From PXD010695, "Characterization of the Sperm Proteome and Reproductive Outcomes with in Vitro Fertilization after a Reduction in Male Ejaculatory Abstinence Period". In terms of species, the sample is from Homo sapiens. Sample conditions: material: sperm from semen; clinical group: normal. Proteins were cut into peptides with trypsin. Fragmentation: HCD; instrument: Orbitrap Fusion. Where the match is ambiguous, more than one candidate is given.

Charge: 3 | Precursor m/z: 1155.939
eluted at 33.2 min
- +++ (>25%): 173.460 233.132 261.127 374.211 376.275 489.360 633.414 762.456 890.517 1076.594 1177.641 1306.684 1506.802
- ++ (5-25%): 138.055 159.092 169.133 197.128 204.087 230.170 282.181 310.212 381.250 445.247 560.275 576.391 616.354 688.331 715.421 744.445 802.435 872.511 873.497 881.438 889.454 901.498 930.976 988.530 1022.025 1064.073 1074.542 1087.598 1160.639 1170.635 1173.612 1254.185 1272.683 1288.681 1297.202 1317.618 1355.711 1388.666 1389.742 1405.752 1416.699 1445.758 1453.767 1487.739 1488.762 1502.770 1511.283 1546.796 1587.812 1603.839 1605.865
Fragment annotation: 376.275 (y1+ +K[TMT6plex]), 489.360 (y2+ +L), 576.391 (y3+ +S), 633.414 (y4+ +G), 762.456 (y5+ +E), 890.517 (y6+ +Q), 1076.594 (y7+ +W), 1177.641 (y8+ +T), 1306.684 (y9+ +E), 1405.752 (y10+ +V), 1506.802 (y11+ +T), 1605.865 (y12+ +V), 1160.639 (y16++), 1297.202 (y18++ +SW), 1389.742 (y20++ +GQ), 1453.767 (y21++ +Q), 1511.283 (y22++ +D), 1546.796 (y23++ +A), 261.127 (b2+ +M[Oxidation]L), 374.211 (b3+ +L), 445.247 (b4+ +A), 560.275 (b5+ +D), 688.331 (b6+ +Q), 881.438 (b13++), 930.976 (b14++ +V), 744.445 (y5-H2O+), 872.511 (y6-H2O+), 1288.681 (y9-H2O+), 1502.770 (y22-NH3++), 197.128 (b2-CH4SO+), 310.212 (b3-CH4SO+), 381.250 (b4-CH4SO+), 1022.025 (b16-H2O++), 233.132 (a2+), 616.354 (K[TMT6plex]EE internal), 715.421 (K[TMT6plex]EEV internal), 802.435 (WK[TMT6plex]EE internal), 159.092 (W immonium), 230.170 (cleaved tag)
Best hit: M[Oxidation]LLADQGQSWK[TMT6plex]EEVVTVETWQEGSLK[TMT6plex] [99%]
Modifications: oxidation on M1, a TMT 6/10/11-plex tag on K11 and a TMT 6/10/11-plex tag on K26
Theoretical neutral mass: 3464.7903 Da
Bond coverage: 20 of 25
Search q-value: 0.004
Protein: Glutathione S-transferase P (GSTP1, P09211)
Residues whose order the peaks leave open: M1-L2, G7-Q8, S9-W10, K11-E13